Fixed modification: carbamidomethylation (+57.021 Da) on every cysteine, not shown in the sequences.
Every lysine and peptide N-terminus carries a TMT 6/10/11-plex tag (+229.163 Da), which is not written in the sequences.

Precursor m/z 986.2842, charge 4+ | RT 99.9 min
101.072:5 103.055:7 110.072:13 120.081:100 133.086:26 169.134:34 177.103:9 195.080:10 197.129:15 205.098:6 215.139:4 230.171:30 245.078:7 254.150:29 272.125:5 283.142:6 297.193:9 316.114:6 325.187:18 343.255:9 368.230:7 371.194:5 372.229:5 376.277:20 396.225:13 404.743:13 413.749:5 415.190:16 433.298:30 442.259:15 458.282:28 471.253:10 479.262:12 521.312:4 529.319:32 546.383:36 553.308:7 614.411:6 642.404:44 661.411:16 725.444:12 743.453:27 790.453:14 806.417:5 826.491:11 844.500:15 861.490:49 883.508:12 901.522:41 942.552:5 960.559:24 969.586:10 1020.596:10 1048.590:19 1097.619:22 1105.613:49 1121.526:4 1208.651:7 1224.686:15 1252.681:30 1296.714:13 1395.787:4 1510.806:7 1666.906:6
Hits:
1) LDALTTGFGFPVGAATLADEVGVDVAQHVAEDLGK (99%)
Chemical formula: C171[13C]8H283N41[15N]2O56; Precursor mass error: +6.3 ppm; Intensity explained: 84%; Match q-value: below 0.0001; Source protein: Trifunctional enzyme subunit alpha, mitochondrial (Hadha, Q8BMS1); Precursor neutral mass: 3941.108 Da; Residues whose order the peaks leave open: P11-V21, G22-V23, A26-Q27
Peak labels:
ion	m/z
imm(Q)	101.072
imm(H)	110.072
imm(F)	120.081
int PV-CO	169.134
int GF-CO	177.103
int PV	197.129
int GF	205.098
int LT	215.139
whole tag	230.171
int DE	245.078
int PVG	254.150
int GVD	272.125
int ADE	316.114
int PVGA	325.187
b1	343.255
int VGVD	371.194
y1	376.277
int PVGAA	396.225
y2	433.298
b2	458.282
b3	529.319
y3	546.383
a4	614.411
b4	642.404
y4	661.411
b5-H2O	725.444
b5	743.453
y5	790.453
b6-H2O	826.491
b6	844.500
y6	861.490
b7-H2O	883.508
b7	901.522
y7-H2O	942.552
y7	960.559
a8	1020.596
b8	1048.590
y8	1097.619
b9	1105.613
y9-NH3	1208.651
a10	1224.686
b10	1252.681
y10	1296.714
y11	1395.787
y12	1510.806
y14	1666.906

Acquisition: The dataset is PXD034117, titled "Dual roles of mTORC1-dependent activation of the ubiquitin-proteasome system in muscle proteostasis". The specimen is from Mus musculus. Gastrocnemius or tibialis anterior lysed in SDC, trypsin digested, TMT 10-plex labeled, high-pH fractionated into 12 fractions; nanoLC (EASY-nLC 1000, C18, 90 min gradient) on Q Exactive HF, HCD. Sample conditions: material: skeletal muscle. The enzyme used for digestion was trypsin. Instrument for these spectra: Q Exactive HF.